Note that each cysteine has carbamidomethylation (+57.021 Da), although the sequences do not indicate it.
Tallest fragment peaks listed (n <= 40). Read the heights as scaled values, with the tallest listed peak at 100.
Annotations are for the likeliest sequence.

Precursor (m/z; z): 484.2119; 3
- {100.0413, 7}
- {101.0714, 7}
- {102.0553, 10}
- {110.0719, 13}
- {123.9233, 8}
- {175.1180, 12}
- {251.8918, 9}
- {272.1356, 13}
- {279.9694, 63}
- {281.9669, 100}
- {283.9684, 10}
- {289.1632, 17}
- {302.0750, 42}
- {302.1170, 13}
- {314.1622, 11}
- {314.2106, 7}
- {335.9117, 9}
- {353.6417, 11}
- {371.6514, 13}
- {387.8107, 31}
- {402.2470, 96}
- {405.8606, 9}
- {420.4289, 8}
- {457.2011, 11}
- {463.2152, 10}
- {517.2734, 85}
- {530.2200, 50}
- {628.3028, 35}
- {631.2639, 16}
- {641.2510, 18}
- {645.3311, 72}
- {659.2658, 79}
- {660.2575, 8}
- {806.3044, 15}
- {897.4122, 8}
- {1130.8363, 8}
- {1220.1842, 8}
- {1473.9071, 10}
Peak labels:
- y1, 175.12
- y2, 289.16
- y3, 402.25
- y4, 517.27
- y5, 645.33
- b2, 272.14
- b4, 530.22
- b5, 659.27
- b6, 806.30
- y5-NH3, 628.30
- y5-H2O^2, 314.16
- b5-H2O, 641.25
- imm. Q, 101.07
- imm. E, 102.06
First choice: DREEEM(ox)QDLNR (almost certain, 99%)
PTMs: oxidation on M6
Error: -1.1 ppm
Matched intensity: 55%
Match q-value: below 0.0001
Neutral mass: 1449.614 Da
Order taken from the database: D1-R2

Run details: The sample is from Arabidopsis thaliana. Recorded for this sample: strain: Columbia-0; genotype: wild type. The proteins were cleaved with trypsin. Note that the data were acquired on Q Exactive HF with HCD fragmentation.